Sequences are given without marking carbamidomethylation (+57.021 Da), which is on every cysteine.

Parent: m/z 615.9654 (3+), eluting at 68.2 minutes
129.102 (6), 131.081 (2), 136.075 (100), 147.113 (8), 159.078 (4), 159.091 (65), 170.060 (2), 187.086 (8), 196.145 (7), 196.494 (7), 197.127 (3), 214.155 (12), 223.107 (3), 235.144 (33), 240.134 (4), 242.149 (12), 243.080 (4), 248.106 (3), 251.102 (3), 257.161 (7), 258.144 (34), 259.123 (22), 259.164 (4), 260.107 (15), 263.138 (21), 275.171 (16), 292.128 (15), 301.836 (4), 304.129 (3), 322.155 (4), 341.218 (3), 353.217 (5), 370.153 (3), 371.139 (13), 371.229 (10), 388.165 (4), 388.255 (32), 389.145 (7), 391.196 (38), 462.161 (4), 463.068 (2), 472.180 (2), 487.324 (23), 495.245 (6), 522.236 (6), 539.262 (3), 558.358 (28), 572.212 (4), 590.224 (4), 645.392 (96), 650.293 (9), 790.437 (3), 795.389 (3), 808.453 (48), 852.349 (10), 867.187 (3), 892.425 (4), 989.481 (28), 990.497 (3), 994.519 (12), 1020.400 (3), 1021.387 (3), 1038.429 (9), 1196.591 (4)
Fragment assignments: 147.113 = y1 +K; 275.171 = y2 +Q; 388.255 = y3 +L; 487.324 = y4 +V; 558.358 = y5 +A; 645.392 = y6 +S; 808.453 = y7 +Y; 1196.591 = y10 +SDW; 263.138 = b2 +VY; 391.196 = b3 +Q; 522.236 = b4 +M; 650.293 = b5 +Q; 852.349 = b7 +SD; 1038.429 = b8 +W; 129.102 = y1-H2O; 257.161 = y2-H2O; 258.144 = y2-NH3; 371.229 = y3-NH3; 790.437 = y7-H2O; 235.144 = a2; 131.081 = int(SA-CO); 159.078 = int(SA); 214.155 = int(LQ-CO); 223.107 = int(YS-CO); 242.149 = int(LQ); 251.102 = int(YS); 260.107 = int(QM); 292.128 = int(YQ); 341.218 = int(VLQ); 388.165 = int(QMQ); 389.145 = int(SDW); 462.161 = int(MQSD); 136.075 = imm Y; 159.091 = imm W
First choice: VYQMQSDWYSAVLQK, probability 99%
PTMs: none
Molecular formula: C84H124N20O25S
Precursor mass error: -1.3 ppm
Share of listed intensity explained: 79%
Source protein: Glutaminase A (SMACR_02525, A0A8S8ZQD4)
Location: 729-743
Taxon: Sordaria macrospora
Measured neutral mass: 1844.874 Da

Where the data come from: Derived from Sordaria macrospora. Proteins were digested with trypsin.